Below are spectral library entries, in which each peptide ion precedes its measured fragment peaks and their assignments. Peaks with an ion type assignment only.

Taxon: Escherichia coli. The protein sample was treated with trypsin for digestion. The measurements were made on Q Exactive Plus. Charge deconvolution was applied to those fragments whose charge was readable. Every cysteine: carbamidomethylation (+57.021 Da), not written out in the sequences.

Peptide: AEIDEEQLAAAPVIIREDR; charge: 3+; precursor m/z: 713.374
BEGIN PEAKS
	102.06 = 33 [immonium E]
	173.09 = 113 [a2]
	175.12 = 114 [y1]
	201.09 = 332 [b2]
	229.12 = 35 [internal ID]
	314.17 = 22 [b3]
	499.29 = 40 [y8++]
	534.81 = 52 [y9++]
	717.90 = 47 [y13-NH3++]
	855.47 = 165 [y15++]
	1139.65 = 350 [y10]
	1210.69 = 573 [y11]
	1323.77 = 348 [y12]
	1580.87 = 363 [y14]
	1824.94 = 1000 [y16]
	1938.02 = 430 [y17]
END PEAKS
ID confidence: 0.99

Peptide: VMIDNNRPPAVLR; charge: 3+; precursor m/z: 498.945
BEGIN PEAKS
	104.05 = 12 [immonium M]
	175.12 = 74 [y1]
	203.12 = 225 [a2]
	231.11 = 26 [b2]
	652.41 = 20 [y6]
	1036.60 = 217 [y9]
	1151.63 = 261 [y10]
	1264.71 = 1000 [y11]
	1395.74 = 371 [y12]
END PEAKS
ID confidence: 0.99